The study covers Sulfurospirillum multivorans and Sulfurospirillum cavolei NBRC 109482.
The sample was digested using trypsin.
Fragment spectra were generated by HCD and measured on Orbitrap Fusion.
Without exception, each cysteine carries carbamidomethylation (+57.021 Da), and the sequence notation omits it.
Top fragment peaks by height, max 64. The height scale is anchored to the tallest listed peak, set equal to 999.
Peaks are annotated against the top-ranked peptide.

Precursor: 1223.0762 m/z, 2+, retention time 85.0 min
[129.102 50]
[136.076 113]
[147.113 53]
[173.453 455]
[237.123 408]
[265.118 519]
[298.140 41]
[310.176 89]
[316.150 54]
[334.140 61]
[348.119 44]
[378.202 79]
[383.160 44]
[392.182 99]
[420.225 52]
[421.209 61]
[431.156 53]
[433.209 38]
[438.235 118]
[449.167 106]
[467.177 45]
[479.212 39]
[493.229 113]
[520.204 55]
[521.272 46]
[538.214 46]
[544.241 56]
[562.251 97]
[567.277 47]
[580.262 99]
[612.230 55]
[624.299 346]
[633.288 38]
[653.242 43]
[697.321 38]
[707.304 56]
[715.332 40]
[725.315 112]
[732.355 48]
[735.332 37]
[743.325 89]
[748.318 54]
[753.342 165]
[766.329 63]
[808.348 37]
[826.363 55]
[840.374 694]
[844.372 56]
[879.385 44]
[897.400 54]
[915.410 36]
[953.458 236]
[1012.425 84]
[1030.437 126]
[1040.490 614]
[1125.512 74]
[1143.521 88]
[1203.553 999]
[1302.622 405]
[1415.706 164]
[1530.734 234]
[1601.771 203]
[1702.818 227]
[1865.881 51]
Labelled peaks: y1 +K at 147.113, y2 +Y at 310.176, y3 +Q at 438.235, y4 +E at 567.277, y5 +G at 624.299, y6 +E at 753.342, y7 +S at 840.374, y8 +I at 953.458, y9 +S at 1040.490, y10 +Y at 1203.553, y11 +V at 1302.622, y12 +L at 1415.706, y13 +D at 1530.734, y14 +A at 1601.771, y15 +T at 1702.818, y16 +Y at 1865.881, b2 +TY at 265.118, b3 +L at 378.202, b4 +D at 493.229, b5 +S at 580.262, b6 +Y at 743.325, b7 +T at 844.372, b8 +A at 915.410, b9 +D at 1030.437, b10 +L at 1143.521, y1-H2O at 129.102, y3-H2O at 420.225, y3-NH3 at 421.209, y6-H2O at 735.332, b5-H2O at 562.251, b6-H2O at 725.315, b7-H2O at 826.363, b8-H2O at 897.400, b9-H2O at 1012.425, b10-H2O at 1125.512, a2 at 237.123, a6 at 715.332, internal LDS-H2O at 298.140, internal LDS at 316.150, internal YLD at 392.182, internal DSYT at 467.177, internal YLDS at 479.212, immonium Y at 136.076
ID: TYLDSYTADLVYSISEGEQYK
Confidence: 0.99
Other contenders: none close
Theoretical neutral mass: 2444.1271 Da; Bonds covered: 19 of 20; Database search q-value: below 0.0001; Protein match: Outer membrane protein assembly factor BamA (SMUL_0310, A0AA86E1C2); Organism: Sulfurospirillum multivorans; Precursor neutral mass: 2444.138 Da